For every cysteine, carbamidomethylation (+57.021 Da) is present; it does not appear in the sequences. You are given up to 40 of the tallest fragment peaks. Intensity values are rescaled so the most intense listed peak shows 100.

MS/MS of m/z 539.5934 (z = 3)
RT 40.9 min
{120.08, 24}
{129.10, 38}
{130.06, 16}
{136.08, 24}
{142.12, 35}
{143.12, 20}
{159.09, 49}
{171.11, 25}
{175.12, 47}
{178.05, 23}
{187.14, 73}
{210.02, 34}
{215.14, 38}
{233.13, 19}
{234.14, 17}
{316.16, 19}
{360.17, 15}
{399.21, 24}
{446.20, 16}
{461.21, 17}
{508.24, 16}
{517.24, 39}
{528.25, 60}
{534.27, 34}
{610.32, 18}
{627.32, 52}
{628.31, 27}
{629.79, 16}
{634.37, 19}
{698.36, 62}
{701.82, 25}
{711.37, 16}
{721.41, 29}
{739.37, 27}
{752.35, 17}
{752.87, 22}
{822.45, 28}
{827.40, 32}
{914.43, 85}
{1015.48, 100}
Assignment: LTGSGWTSEAVESHR (confidence 99%)
Formula: C68H105N21O25
Intensity explained: 57%
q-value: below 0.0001
Organism: Amycolatopsis mediterranei
Observed mass: 1615.758 Da
Interpreted peaks: int(AV-CO) (143.12); Imm-W (159.09); int(AV) (171.11); y1 (175.12); a2 (187.14); b2 (215.14); y3 (399.21); y9++ (508.24); y4 (528.25); y5 (627.32); y11++ (629.79); y6 (698.36); y13++ (701.82); y14++ (752.35); y7 (827.40); y8 (914.43); y9 (1015.48)

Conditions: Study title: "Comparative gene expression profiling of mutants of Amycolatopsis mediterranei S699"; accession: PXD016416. Biological source: Amycolatopsis mediterranei S699. Recorded for this sample: material: cells. Proteins were proteolysed with trypsin. The mass spectrometer was Q Exactive.